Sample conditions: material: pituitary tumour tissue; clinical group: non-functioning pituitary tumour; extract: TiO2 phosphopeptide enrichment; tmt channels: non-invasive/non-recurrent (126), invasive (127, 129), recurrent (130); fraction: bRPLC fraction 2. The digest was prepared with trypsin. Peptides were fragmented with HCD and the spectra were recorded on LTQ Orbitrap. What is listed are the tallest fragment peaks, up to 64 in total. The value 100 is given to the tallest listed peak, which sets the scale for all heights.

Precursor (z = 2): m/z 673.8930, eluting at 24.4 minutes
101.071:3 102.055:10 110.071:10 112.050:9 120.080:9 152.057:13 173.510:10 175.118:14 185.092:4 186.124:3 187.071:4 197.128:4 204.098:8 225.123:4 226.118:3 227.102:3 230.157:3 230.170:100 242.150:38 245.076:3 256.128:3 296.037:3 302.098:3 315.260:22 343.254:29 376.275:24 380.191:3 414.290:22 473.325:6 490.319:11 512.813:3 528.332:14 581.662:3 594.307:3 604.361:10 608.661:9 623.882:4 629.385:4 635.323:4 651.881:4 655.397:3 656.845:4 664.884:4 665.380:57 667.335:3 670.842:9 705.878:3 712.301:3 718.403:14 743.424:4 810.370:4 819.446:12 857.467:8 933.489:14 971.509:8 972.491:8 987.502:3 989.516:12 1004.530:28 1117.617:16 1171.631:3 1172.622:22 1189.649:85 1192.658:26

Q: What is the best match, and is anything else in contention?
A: [+229.1629]-LANTNNNK[+229.1629]
Confidence: almost certain, 99%

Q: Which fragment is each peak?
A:
- whole tag, 230.170
- a1, 315.260
- b1, 343.254
- y1, 376.275
- b2, 414.290
- y2, 490.319
- b3, 528.332
- y3, 604.361
- b4, 629.385
- precursor-H2O^2, 664.884
- precursor-NH3^2, 665.380
- y4, 718.403
- b5, 743.424
- y5, 819.446
- b6, 857.467
- y6, 933.489
- b7, 971.509
- y7-NH3, 987.502
- y7, 1004.530

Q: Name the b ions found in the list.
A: b1, b2, b3, b4, b5, b6 and b7.

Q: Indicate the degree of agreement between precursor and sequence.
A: Calculation gives m/z 673.8933, hence an error of -0.4 ppm.